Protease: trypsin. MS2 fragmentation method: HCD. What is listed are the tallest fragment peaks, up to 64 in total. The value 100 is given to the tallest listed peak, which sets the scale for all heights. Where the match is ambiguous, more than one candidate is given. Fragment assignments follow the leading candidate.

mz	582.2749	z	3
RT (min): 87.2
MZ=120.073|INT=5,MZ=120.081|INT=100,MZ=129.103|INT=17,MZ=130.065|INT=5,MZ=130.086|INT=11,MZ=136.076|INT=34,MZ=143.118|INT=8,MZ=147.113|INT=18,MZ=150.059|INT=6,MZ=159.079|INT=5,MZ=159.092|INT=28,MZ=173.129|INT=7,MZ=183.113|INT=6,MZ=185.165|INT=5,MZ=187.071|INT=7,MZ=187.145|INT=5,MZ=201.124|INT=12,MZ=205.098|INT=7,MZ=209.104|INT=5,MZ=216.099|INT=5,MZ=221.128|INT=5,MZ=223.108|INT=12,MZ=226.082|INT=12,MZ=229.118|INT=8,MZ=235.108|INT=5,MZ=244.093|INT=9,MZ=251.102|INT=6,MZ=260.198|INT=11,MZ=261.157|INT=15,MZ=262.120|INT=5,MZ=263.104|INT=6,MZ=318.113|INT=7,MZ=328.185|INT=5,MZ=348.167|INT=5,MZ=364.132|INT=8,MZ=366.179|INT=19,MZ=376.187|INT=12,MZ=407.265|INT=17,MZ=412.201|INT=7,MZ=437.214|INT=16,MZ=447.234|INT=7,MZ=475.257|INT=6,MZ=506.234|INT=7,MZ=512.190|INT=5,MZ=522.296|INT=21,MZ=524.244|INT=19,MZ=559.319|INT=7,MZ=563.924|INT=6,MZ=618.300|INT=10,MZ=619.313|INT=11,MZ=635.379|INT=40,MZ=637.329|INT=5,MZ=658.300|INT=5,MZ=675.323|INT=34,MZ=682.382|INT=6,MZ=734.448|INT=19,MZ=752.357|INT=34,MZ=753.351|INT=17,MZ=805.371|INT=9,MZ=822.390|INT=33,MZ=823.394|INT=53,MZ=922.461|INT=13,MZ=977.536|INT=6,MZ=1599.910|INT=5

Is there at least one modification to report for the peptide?
No modification to report.

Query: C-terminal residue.
Lysine [K].

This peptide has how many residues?
15 residues in total.

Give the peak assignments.
147.113 (y1 +K) | 260.198 (y2 +L) | 407.265 (y3 +F) | 522.296 (y4 +D) | 635.379 (y5 +I) | 734.448 (y6 +V) | 977.536 (y8 +NE) | 251.102 (b2 +YS) | 129.103 (y1-18) | 130.086 (y1-17) | 364.132 (b3-18) | 223.108 (a2) | 318.113 (MAD internal) | 376.187 (IDF internal) | 475.257 (VIDF internal) | 120.081 (imm(F)) | 136.076 (imm(Y))

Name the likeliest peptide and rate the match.
1. YSMADAENEVIDFLK (0.99)
Apparently also in the isolation window: DLHASLDAVFGGNWNK (3+), giving 229.118 (b2) | 261.157 (y2) | 366.179 (b3) | 437.214 (b4) | 447.234 (y3) | 618.300 (y5) | 637.329 (b6) | 675.323 (y6) | 752.357 (b7) | 822.390 (y7) | 823.394 (b8) | 922.461 (b9)